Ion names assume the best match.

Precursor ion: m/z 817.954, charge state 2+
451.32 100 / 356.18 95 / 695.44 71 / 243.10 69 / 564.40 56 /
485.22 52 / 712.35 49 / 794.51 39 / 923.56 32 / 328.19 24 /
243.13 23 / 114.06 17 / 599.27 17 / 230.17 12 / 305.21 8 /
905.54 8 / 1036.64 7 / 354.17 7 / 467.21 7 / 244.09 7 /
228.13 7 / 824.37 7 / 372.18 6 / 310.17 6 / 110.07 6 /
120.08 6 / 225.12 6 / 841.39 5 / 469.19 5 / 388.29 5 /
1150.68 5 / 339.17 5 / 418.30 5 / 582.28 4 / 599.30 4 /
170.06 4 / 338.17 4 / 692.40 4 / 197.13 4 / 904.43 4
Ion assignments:
- y1, 451.32
- y2, 564.40
- y3, 695.44
- y4, 794.51
- y5, 923.56
- y6, 1036.64
- y7, 1150.68
- b1, 114.06
- b2, 243.10
- b3, 356.18
- b4, 485.22
- b5, 599.27
- b6, 712.35
- b7, 841.39
- y5-H2O, 905.54
- b3-H2O, 338.17
- b4-H2O, 467.21
- b7-NH3, 824.37
- a3, 328.19
- int(EL-H2O), 225.12
- int(NL), 228.13
- int(EL), 243.13
- int(EN), 244.09
- int(ELE-H2O), 354.17
- int(ELE), 372.18
- tag ion, 305.21
Best hit: (ac)-AELENLEVMIK(tmtpro) (confident)
Modifications: acetylation on the N-terminus and a TMTpro tag on K11
Molecular formula: C66[13C]7H124N14[15N]2O23S
Monoisotopic mass: 1633.8921 Da
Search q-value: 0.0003
From protein: BCL2-associated athanogene 6 (BAG6, A0A9F2R7K7)
Measured neutral mass: 1633.893 Da
Stretches of unproven order: none

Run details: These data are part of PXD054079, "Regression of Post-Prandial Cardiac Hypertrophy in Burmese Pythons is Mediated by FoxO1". The sample derives from Python bivittatus. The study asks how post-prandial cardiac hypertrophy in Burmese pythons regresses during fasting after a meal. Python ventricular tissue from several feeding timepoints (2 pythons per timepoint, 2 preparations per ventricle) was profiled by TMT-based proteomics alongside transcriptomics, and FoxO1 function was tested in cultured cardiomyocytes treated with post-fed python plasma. Recorded for this sample: material: heart ventricle tissue; mixed: pooled feeding timepoints (TMT multiplex). Enzyme: trypsin. Note that the instrument was Q Exactive HF-X. Where isotope peaks gave a fragment's charge, it was converted to its singly charged m/z.